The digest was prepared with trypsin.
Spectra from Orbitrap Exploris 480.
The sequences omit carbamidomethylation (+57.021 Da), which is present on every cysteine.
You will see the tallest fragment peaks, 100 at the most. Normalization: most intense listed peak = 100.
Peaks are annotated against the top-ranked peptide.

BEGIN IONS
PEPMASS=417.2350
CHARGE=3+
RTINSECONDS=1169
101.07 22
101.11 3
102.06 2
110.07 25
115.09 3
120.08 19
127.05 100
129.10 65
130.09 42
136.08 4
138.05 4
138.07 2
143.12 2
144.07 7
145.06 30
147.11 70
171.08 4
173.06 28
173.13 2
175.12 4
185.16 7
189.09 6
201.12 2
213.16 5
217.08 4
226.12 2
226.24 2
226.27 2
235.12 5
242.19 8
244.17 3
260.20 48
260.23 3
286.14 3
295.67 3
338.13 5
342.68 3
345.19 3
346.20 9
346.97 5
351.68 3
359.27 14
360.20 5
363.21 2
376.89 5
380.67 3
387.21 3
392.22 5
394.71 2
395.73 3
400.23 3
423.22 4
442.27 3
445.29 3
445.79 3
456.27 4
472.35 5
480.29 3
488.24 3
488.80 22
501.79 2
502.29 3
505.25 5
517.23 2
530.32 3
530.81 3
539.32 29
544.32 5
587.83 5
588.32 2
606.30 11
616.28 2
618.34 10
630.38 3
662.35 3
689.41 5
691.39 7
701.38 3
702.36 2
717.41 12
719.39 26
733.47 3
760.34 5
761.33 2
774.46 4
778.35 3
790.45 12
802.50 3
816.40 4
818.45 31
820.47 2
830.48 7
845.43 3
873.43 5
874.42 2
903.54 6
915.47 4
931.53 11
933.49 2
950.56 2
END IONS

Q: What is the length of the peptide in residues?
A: 11 amino acid residues.

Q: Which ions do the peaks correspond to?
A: 147.11 [y(1)]; 129.10 [y(1)-H2O]; 260.20 [y(2)]; 130.09 [y(1)-NH3]; 145.06 [a(2)]; 539.32 [y(9) 2+]; 173.06 [b(2)]; 488.80 [y(8) 2+]; 120.08 [imm. F]; 359.27 [y(3)]; 242.19 [y(2)-H2O]; 760.34 [b(7)-H2O]; 587.83 [y(10)-H2O 2+]; 472.35 [y(4)]; 873.43 [b(8)-H2O]; 505.25 [internal SRFN]; 480.29 [y(8)-NH3 2+]; 530.81 [y(9)-NH3 2+]; 380.67 [b(7)-H2O 2+]; 101.11 [imm. K]; 345.19 [internal TSR]; 445.29 [y(7) 2+]; 733.47 [y(6)]; 778.35 [b(7)]; 530.32 [y(9)-H2O 2+]; 588.32 [y(10)-NH3 2+]; 517.23 [b(5)]

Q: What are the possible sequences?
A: GDTSRFNLVLK
Confidence: very strong

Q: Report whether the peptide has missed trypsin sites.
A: Missed cleavage count: 1; located after R5.

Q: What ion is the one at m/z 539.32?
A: The ion observed at m/z 539.32 is y(9) 2+. It represents the last 9 residues (TSRFNLVLK), charge 2+.